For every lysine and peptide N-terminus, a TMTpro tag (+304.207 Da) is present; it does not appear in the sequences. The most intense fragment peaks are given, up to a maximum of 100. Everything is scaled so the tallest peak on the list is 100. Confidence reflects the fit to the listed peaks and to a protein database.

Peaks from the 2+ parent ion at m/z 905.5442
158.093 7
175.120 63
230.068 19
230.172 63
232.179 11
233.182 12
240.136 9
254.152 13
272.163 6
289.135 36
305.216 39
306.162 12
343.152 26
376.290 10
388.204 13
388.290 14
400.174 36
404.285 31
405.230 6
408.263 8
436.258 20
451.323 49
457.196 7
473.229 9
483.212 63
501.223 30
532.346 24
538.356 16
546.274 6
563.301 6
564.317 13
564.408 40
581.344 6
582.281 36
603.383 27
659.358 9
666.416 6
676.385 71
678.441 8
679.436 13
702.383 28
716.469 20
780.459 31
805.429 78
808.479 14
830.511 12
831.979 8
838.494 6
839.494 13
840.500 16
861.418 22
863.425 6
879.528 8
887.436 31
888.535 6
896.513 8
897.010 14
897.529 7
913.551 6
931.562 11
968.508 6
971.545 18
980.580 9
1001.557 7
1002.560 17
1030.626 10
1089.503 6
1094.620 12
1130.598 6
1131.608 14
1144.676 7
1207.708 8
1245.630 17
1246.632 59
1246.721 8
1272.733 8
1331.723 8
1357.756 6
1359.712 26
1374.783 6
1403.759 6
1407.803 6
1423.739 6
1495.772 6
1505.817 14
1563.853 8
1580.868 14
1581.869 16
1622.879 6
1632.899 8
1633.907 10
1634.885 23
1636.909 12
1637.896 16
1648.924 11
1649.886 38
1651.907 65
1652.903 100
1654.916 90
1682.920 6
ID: VQALNTVNQSK, probability 99%
Modified residues: only the fixed ones
Formula: C66[13C]14H138N18[15N]4O24
Matched intensity: 18%
Backbone bonds with an ion: 10 of 10
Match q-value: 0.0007
Protein: SH3 and PX domain-containing protein 2A (Sh3pxd2a, O89032)
Protein's organism: Mus musculus
What each peak is:
305.216 tag ion
376.290 a1
404.285 b1
451.323 y1
532.346 b2
538.356 y2
603.383 b3
666.416 y3
716.469 b4
780.459 y4
830.511 b5
879.528 y5
913.551 b6-H2O
931.562 b6
980.580 y6
1030.626 b7
1094.620 y7
1144.676 b8
1207.708 y8
1272.733 b9

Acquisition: The sample comes from Mus musculus. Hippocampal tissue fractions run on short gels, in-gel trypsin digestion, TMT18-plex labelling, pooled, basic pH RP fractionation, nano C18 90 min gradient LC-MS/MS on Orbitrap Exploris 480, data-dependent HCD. Recorded for this sample: run type: fraction series; material: hippocampus; fraction: 8. The protein sample was treated with trypsin for digestion. Instrument: Orbitrap Exploris 480, HCD.